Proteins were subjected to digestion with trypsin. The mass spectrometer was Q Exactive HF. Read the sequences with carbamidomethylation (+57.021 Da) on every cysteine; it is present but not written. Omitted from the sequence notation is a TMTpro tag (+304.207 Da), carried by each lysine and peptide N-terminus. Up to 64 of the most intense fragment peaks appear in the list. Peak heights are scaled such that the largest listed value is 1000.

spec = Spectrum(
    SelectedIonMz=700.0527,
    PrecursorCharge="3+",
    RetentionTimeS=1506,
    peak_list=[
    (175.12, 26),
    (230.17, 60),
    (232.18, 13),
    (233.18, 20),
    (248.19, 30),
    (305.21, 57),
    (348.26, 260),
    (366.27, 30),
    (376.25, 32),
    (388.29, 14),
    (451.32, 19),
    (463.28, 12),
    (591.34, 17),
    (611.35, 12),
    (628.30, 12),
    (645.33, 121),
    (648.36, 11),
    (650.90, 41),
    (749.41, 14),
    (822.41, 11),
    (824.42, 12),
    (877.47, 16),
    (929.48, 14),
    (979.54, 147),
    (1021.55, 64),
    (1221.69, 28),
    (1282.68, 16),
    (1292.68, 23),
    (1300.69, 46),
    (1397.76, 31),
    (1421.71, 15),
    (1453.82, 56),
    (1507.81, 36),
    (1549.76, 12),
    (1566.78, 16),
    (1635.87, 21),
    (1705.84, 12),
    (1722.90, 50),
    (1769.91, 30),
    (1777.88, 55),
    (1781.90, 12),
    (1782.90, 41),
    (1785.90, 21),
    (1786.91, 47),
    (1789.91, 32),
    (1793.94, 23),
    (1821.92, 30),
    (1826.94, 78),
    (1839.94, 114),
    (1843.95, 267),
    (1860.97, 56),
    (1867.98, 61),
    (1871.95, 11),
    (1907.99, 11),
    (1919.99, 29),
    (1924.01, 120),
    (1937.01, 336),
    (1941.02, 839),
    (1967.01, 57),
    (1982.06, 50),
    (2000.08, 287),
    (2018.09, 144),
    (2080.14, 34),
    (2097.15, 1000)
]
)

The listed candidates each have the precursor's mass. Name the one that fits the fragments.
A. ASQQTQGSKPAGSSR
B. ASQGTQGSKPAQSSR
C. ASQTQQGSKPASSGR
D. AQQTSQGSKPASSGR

B: ASQGTQGSKPAQSSR. Looking at matched b and y ions, we get 8 for A, 14 for B, 8 for C and 4 for D.

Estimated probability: 0.99
What each peak is: y1 = 175.12, whole tag = 305.21, a1 = 348.26, b1 = 376.25, b2 = 463.28, b3 = 591.34, y9^2+ = 611.35, y6-17 = 628.30, y6 = 645.33, b4 = 648.36, b5 = 749.41, b6 = 877.47, y9 = 1221.69, b9 = 1453.82, y12 = 1507.81, y13 = 1635.87, y14 = 1722.90